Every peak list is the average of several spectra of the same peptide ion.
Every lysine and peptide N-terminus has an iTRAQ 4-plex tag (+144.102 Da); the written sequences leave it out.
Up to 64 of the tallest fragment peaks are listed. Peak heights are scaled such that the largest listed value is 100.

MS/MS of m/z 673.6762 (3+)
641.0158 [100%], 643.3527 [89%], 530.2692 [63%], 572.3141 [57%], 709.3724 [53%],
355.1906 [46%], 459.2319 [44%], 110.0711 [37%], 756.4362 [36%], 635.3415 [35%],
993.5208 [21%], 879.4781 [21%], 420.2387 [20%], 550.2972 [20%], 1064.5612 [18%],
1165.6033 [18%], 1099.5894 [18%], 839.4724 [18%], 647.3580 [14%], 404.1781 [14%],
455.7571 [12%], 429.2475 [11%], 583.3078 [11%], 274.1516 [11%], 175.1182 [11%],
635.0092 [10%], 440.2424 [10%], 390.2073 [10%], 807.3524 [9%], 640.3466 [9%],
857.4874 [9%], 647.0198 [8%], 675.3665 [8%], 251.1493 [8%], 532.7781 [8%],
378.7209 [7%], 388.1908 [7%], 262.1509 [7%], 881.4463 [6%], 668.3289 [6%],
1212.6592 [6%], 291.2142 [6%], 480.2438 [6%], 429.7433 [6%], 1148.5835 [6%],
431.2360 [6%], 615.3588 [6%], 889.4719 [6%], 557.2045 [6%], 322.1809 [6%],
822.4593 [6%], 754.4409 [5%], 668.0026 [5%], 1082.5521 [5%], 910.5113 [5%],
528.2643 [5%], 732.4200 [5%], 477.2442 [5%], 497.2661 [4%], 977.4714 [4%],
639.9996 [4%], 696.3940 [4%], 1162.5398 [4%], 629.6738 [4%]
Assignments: 175.1182 [y1] | 262.1509 [y2] | 390.2073 [y3] | 557.2045 [y4] | 807.3524 [y6] | 404.1781 [y6(2+)] | 977.4714 [y8] | 1162.5398 [y10] | 274.1516 [b1] | 388.1908 [b2] | 459.2319 [b3] | 530.2692 [b4] | 643.3527 [b5] | 756.4362 [b6] | 857.4874 [b7] | 1099.5894 [b10] | 1212.6592 [b11] | 675.3665 [b12(2+)] | 572.3141 [y5-H3PO4] | 709.3724 [y6-H3PO4] | 355.1906 [y6-H3PO4(2+)] | 822.4593 [y7-H3PO4] | 879.4781 [y8-H3PO4] | 440.2424 [y8-H3PO4(2+)] | 993.5208 [y9-H3PO4] | 497.2661 [y9-H3PO4(2+)] | 1064.5612 [y10-H3PO4] | 532.7781 [y10-H3PO4(2+)] | 1165.6033 [y11-H3PO4] | 583.3078 [y11-H3PO4(2+)] | 696.3940 [y13-H3PO4(2+)] | 839.4724 [b7-H2O] | 910.5113 [b8-H2O] | 1082.5521 [b10-NH3] | 431.2360 [a3] | 615.3588 [a5] | 641.0158 [precursor-H3PO4(3+)] | 668.0026 [precursor-NH3(3+)] | 251.1493 [internal LH] | 110.0711 [imm. H] | 668.3289 [precursor-NH3(3+) M+1]
Possible peptides:
1. ENAALLTANGLHLS[+79.9663]QSR	99%
PTMs: phosphorylation on S14 | Chemical formula: C79[13C]3H140N26[15N]O30P | Share of listed intensity explained: 79% | Bonds covered: 15 of 16 | Protein's organism: Mus musculus

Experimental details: In terms of species, the sample is from Mus musculus. Fragmentation type: HCD.